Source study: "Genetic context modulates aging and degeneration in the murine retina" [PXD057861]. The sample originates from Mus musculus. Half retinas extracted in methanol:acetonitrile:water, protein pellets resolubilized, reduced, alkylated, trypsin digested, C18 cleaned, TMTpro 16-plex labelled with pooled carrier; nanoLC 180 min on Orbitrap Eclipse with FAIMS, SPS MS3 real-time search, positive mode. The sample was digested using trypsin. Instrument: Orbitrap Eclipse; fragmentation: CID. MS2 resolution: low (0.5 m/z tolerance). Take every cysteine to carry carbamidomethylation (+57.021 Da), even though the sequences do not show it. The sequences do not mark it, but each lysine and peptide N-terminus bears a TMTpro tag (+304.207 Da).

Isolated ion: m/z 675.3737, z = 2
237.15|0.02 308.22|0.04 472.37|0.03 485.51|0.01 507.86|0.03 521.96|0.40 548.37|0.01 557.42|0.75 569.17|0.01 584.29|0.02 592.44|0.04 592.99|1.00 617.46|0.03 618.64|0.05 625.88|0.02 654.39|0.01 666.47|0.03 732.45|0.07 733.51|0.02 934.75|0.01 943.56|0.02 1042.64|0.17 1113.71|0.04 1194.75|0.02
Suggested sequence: ALQDPNVAAF (high)
Theoretical neutral mass: 1348.7312 Da
Explained intensity: 16%
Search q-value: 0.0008
Observed mass: 1348.733 Da
Residues the ladder does not order: A1-Q3, P5-N6, A9-F10
Interpreted peaks:
- b7, 1042.64
- b4, 732.45
- b8, 1113.71
- y3, 308.22
- prec-H2O++, 666.47
- b2-NH3, 472.37
- b3, 617.46
- b6, 943.56
- y2, 237.15